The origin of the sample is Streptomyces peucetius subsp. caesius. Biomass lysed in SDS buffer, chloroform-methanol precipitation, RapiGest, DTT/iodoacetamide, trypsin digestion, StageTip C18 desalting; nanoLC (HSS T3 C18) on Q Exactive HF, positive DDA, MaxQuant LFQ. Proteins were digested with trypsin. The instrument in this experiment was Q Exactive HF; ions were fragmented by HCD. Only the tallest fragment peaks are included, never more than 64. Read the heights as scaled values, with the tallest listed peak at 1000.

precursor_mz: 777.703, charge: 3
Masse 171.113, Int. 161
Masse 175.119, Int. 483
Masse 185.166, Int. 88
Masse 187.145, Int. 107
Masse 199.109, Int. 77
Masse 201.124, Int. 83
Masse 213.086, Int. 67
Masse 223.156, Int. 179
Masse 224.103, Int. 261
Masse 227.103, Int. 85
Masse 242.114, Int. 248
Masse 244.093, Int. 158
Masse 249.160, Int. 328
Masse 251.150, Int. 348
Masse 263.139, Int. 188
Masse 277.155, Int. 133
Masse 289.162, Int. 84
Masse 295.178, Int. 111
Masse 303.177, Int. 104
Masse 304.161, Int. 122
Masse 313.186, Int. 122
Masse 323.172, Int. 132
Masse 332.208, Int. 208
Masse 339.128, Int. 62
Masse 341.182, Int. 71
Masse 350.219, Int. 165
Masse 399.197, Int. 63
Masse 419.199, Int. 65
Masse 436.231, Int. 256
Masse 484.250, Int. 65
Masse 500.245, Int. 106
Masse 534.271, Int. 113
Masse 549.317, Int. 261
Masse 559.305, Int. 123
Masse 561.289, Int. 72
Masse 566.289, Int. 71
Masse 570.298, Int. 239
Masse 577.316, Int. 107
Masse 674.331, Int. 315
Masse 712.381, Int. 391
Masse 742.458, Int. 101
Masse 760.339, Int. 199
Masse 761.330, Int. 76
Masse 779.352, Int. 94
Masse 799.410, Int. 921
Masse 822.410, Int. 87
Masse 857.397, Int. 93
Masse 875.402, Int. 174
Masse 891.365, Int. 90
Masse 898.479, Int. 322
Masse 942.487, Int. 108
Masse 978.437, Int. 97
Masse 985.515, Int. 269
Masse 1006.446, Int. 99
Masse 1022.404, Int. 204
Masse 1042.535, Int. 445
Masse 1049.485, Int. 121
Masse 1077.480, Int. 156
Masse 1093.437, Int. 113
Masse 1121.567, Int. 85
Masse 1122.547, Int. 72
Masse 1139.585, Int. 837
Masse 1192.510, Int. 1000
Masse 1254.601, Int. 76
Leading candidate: VAMTRN(+0.98)GGSMADPGSVSYLFNR (0.98)
Monoisotopic mass: 2330.0784 Da
Explained intensity: 66%
Order taken from the database: V1-A2, M3-R5, G7-S9
Assigned peaks:
m/z 171.113: b2
m/z 175.119: y1
m/z 213.086: internal DP
m/z 224.103: internal PGS-18
m/z 242.114: internal PGS
m/z 249.160: internal YL-28
m/z 277.155: internal YL
m/z 289.162: y2
m/z 341.182: internal PGSV
m/z 436.231: y3
m/z 484.250: y8-18^2
m/z 549.317: y4
m/z 559.305: b5
m/z 561.289: y10-18^2
m/z 570.298: y10^2
m/z 674.331: b6
m/z 712.381: y5
m/z 799.410: y6
m/z 857.397: b9-18
m/z 875.402: b9
m/z 898.479: y7
m/z 985.515: y8
m/z 1006.446: b10
m/z 1042.535: y9
m/z 1049.485: a11
m/z 1077.480: b11
m/z 1121.567: y10-18
m/z 1139.585: y10
m/z 1192.510: b12